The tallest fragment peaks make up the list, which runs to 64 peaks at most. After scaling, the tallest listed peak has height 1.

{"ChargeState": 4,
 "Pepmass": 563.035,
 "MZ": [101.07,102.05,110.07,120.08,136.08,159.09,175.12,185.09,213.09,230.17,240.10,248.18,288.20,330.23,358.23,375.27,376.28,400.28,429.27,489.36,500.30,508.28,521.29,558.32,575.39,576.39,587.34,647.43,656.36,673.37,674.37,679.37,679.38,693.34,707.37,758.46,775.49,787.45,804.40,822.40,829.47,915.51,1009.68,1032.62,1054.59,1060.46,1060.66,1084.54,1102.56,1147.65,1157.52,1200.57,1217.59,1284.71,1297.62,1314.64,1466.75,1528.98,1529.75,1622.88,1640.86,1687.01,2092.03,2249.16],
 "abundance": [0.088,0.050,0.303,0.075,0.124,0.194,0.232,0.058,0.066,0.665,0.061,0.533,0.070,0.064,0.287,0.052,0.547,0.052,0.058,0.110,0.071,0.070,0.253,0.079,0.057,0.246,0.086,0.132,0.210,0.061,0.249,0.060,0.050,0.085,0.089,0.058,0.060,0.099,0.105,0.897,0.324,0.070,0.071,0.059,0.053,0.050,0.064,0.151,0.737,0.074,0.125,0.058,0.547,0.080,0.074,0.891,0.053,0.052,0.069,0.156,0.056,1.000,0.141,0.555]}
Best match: (tmt)-QYWDIPDGTDC(cam)HRK(tmt), 0.99
Modifications: a TMT 6/10/11-plex tag on the N-terminus, carbamidomethylation on C11 and a TMT 6/10/11-plex tag on K14
Calculated mass: 2248.1101 Da
Observed mass: 2248.111 Da
Residues the ladder does not order: G8-D10, C11-R13
Ions assigned:
- 822.40: b4
- 1314.64: y9
- 1102.56: y7
- 230.17: tag ion
- 376.28: y1
- 1217.59: y8
- 829.47: y4
- 110.07: immonium H
- 358.23: b1
- 521.29: b2
- 159.09: immonium W
- 1084.54: y7-H2O
- 136.08: immonium Y
- 804.40: b4-H2O
- 707.37: b3
- 101.07: immonium Q
- 1297.62: y9-NH3
- 213.09: internal-PD
- 330.23: a1
- 185.09: internal-PD-CO
- 1200.57: y8-NH3
- 679.38: a3

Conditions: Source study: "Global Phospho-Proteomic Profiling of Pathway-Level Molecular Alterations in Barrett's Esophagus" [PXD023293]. Sample source (organism): Homo sapiens. The sample: material: esophageal biopsy; multiplexed: Barrett's esophagus, paired adjacent normal and non-Barrett's control biopsies. Proteolysis: trypsin. Measured on Q Exactive HF-X. Fragments with a clear isotope pattern were recalculated as singly charged ions.